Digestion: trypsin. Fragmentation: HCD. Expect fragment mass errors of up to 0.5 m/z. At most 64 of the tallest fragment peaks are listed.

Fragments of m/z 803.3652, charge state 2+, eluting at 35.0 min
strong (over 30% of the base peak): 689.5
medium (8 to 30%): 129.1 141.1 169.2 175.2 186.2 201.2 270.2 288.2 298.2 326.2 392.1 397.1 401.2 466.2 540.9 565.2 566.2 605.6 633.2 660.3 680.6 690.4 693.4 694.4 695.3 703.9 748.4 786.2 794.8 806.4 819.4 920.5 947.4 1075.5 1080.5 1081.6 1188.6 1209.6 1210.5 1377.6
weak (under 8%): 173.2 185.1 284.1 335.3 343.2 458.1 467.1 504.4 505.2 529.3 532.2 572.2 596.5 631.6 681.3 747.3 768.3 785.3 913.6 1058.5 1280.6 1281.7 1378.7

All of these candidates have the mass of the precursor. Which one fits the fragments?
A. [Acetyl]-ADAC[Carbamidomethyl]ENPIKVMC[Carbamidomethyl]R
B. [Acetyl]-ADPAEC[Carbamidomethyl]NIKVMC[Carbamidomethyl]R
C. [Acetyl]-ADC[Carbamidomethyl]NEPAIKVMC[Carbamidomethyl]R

The answer is B, [Acetyl]-ADPAEC[Carbamidomethyl]NIKVMC[Carbamidomethyl]R.

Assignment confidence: 0.99
Annotated peaks: 689.5 = y11++ | 1080.5 = y8 | 565.2 = y4 | 466.2 = y3 | 693.4 = y5 | 326.2 = b3 | 1209.6 = y9 | 1081.6 = y8 isotope | 298.2 = a3 | 920.5 = y7 | 605.6 = y9++ | 175.2 = y1 | 201.2 = a2 | 694.4 = y5 isotope | 806.4 = y6 | 540.9 = y8++ | 397.1 = b4 | 566.2 = y4 isotope | 1210.5 = y9 isotope | 1377.6 = y11 | 913.6 = b8 | 335.3 = y2 | 467.1 = y3 isotope | 1281.7 = y10 isotope | 1280.6 = y10 | 1378.7 = y11 isotope